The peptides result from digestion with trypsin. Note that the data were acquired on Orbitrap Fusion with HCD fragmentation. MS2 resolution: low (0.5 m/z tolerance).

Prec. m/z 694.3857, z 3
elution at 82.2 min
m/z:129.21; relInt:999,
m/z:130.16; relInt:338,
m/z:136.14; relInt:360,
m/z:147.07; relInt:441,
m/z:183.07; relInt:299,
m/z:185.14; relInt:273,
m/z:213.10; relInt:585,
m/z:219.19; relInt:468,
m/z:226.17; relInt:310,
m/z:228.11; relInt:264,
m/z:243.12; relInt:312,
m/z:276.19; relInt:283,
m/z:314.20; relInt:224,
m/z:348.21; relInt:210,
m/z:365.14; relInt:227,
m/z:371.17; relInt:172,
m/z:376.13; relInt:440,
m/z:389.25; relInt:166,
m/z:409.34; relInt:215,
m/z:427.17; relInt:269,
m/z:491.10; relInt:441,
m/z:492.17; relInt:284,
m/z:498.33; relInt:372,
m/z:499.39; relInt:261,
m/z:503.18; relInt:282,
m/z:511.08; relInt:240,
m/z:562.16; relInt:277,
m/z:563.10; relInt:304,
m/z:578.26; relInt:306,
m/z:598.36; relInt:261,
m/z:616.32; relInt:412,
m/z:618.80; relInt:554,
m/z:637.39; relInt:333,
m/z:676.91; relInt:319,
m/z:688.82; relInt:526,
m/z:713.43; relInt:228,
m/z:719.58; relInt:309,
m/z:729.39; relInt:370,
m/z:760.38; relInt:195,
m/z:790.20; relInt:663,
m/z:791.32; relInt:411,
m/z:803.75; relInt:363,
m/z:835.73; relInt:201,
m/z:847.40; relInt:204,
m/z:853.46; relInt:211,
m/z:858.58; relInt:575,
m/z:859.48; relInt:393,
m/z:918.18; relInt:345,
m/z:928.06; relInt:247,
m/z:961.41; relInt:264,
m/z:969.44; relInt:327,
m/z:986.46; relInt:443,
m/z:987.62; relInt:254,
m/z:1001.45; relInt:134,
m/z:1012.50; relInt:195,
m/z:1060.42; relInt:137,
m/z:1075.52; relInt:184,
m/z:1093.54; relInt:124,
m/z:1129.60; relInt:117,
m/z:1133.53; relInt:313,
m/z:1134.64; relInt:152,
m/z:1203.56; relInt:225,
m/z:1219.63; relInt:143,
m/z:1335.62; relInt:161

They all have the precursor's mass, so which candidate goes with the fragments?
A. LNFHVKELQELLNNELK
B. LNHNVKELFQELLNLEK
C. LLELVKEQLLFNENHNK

B - LNHNVKELFQELLNLEK. In terms of matched b and y ions, the counts are 8 for A, 18 for B and 2 for C.

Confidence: 0.99
Peak annotations:
- y1, 147.07
- y2, 276.19
- y3, 389.25
- y4, 503.18
- y5, 616.32
- y6, 729.39
- y7, 858.58
- y8, 986.46
- y9, 1133.53
- y15(3+), 618.80
- b2, 228.11
- b3, 365.14
- b3(2+), 183.07
- b5, 578.26
- b11(2+), 676.91
- b13(2+), 790.20
- b14(2+), 847.40
- y3-H2O, 371.17
- y5-H2O, 598.36
- b3-NH3, 348.21
- b11-NH3, 1335.62
- y7 M+1, 859.48
- y8 M+1, 987.62
- y9 M+1, 1134.64